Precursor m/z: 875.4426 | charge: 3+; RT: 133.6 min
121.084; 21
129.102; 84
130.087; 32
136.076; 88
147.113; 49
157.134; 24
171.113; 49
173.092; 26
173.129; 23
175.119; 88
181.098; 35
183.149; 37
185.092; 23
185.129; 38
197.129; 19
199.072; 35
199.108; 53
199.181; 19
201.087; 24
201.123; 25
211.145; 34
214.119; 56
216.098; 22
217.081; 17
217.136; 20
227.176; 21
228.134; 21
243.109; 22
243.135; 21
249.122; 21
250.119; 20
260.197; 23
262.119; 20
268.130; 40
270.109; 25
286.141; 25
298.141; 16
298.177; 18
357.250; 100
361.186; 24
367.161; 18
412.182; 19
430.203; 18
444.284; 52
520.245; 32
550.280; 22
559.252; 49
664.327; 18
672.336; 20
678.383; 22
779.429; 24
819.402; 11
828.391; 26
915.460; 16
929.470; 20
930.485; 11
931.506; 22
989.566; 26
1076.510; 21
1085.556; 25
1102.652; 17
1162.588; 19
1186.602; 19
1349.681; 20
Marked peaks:
147.11: y1
260.20: y2
357.25: y3
444.28: y4
678.38: y6
779.43: y7
989.57: y9
1102.65: y10
217.08: b2
129.10: y1-H2O
130.09: y1-NH3
199.07: b2-H2O
298.14: b3-H2O
412.18: b4-H2O
268.13: int. PTS-H2O
286.14: int. PTS
298.18: int. SPL
136.08: imm. Y
Rank 1: ESVNYLVSQQNM[Oxidation]LLLPTSFSPLK
Match probability: 90%
Theoretical neutral mass: 2623.3567 Da; Precursor mass error: -19.3 ppm; Explained intensity: 36%; Source protein: NIPSNAP domain-containing protein (NIPSNAP3B, A0ABI7WQD2)

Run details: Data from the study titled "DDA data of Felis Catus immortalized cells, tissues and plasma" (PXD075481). The material is from Felis catus. Recorded for this sample: material: brain tissue; health: healthy. Digested with trypsin. Instrument: Q Exactive HF (fragmentation by HCD).